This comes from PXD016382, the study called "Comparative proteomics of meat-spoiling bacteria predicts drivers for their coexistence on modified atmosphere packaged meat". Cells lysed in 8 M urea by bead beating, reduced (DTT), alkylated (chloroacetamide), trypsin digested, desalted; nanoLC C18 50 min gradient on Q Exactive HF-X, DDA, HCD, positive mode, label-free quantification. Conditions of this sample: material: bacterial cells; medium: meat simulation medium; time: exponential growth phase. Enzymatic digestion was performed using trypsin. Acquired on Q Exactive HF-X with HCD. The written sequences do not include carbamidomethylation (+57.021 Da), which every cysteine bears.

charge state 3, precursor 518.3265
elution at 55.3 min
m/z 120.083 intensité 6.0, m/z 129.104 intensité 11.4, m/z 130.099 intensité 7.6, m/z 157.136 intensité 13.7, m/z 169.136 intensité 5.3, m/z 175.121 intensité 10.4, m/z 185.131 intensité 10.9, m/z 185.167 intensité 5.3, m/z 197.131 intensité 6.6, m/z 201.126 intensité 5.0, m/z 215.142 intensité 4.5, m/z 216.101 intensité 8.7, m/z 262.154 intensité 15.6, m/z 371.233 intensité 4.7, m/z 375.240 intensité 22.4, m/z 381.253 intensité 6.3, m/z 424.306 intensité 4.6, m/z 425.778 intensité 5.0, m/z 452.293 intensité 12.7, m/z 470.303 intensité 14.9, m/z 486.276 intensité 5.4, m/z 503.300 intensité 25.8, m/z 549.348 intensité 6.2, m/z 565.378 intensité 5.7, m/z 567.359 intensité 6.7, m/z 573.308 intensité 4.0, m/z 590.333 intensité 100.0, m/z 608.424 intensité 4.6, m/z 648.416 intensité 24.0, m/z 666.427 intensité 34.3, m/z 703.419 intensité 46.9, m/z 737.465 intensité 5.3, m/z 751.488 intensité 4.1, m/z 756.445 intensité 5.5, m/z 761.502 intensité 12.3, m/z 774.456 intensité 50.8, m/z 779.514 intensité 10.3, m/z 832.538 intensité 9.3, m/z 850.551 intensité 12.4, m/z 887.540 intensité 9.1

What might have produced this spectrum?
ELKVPVIALSQLSR
Est. probability: 99%
Close rivals: none found

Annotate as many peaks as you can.
175.12 → y1
262.15 → y2
375.24 → y3
503.30 → y4
590.33 → y5
703.42 → y6
774.46 → y7
887.54 → y8
371.23 → b3
470.30 → b4
567.36 → b5
666.43 → b6
779.51 → b7
850.55 → b8
425.78 → b8++
486.28 → y4-NH3
573.31 → y5-NH3
756.45 → y7-H2O
452.29 → b4-H2O
549.35 → b5-H2O
648.42 → b6-H2O
761.50 → b7-H2O
381.25 → b7-H2O++
832.54 → b8-H2O
215.14 → a2
157.14 → internal IA-CO
169.14 → internal VP-CO
185.13 → internal IA
197.13 → internal VP
201.13 → internal LS
216.10 → internal SQ

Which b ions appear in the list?
b3, b4, b5, b6, b7 and b8.